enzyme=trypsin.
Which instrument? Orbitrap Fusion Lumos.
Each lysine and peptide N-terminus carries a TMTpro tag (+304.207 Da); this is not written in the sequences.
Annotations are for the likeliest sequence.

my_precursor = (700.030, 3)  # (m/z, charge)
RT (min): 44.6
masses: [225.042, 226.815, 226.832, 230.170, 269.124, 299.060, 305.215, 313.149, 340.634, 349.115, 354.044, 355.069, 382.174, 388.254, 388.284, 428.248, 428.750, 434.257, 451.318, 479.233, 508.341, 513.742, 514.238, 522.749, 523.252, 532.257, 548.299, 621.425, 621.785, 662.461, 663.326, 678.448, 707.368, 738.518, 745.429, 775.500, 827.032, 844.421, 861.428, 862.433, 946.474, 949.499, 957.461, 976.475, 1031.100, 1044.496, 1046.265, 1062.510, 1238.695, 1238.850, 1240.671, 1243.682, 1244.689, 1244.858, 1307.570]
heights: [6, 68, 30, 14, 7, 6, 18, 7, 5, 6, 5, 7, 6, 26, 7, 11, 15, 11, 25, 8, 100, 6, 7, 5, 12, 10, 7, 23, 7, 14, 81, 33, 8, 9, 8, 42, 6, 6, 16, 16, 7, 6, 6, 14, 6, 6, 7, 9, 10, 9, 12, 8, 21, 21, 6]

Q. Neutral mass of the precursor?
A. Using (m/z − 1.00728) × 3, the mass is 2097.068 Da.

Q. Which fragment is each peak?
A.
- 451.32: y1 +K
- 508.34: y2 +G
- 621.43: y3 +I
- 678.45: y4 +G
- 775.50: y5 +P
- 388.25: y5^2
- 434.26: b1 +E
- 548.30: b2 +N
- 663.33: b3 +D
- 861.43: b5 +PT
- 1062.51: b7 +NS
- 957.46: b6-H2O
- 1044.50: b7-H2O
- 269.12: internal-NPG
- 313.15: internal-PTN
- 349.12: internal-NSM[Oxidation]
- 305.22: whole tag
- 862.43: b5 iso1

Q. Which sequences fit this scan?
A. ENDPTNSM[Oxidation]NPGIGK
Match probability: 0.99

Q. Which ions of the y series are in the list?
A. y1, y2, y3, y4 and y5.

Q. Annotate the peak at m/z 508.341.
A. The peak at m/z 508.341 is the ion y2, which here means the last 2 residues (GK), charge 1+.

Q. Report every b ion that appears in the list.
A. b1, b2, b3, b5 and b7.

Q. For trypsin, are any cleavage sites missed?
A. No.